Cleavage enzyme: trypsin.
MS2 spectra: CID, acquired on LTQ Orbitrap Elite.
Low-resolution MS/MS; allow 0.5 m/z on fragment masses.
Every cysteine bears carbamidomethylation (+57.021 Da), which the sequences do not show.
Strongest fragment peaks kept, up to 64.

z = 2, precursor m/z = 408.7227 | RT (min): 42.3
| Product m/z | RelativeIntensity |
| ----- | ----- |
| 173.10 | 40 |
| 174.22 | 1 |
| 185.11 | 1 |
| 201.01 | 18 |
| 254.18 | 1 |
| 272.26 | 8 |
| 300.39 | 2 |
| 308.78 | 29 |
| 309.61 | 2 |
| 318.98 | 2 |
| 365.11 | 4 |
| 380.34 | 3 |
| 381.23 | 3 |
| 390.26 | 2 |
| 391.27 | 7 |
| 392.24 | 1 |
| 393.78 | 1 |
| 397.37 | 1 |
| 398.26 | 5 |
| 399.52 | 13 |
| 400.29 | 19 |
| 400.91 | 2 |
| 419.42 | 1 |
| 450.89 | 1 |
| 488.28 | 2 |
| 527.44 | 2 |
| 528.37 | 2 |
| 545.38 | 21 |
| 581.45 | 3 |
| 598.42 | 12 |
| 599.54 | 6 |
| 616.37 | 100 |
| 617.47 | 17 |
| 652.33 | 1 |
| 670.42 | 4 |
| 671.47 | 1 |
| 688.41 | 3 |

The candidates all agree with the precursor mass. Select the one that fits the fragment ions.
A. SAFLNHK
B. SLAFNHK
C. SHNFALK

Pick B, SLAFNHK.

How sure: 99%
What each peak is:
| m/z | ion |
|---|---|
| 398.26 | y3 |
| 545.38 | y4 |
| 616.37 | y5 |
| 308.78 | y5^2+ |
| 201.01 | b2 |
| 272.26 | b3 |
| 670.42 | b6 |
| 380.34 | y3-H2O |
| 598.42 | y5-H2O |
| 173.10 | a2 |
| 391.27 | a4 |
| 399.52 | parent-H2O^2+ |
| 599.54 | y5-H2O M+1 |
| 617.47 | y5 M+1 |
| 671.47 | b6 M+1 |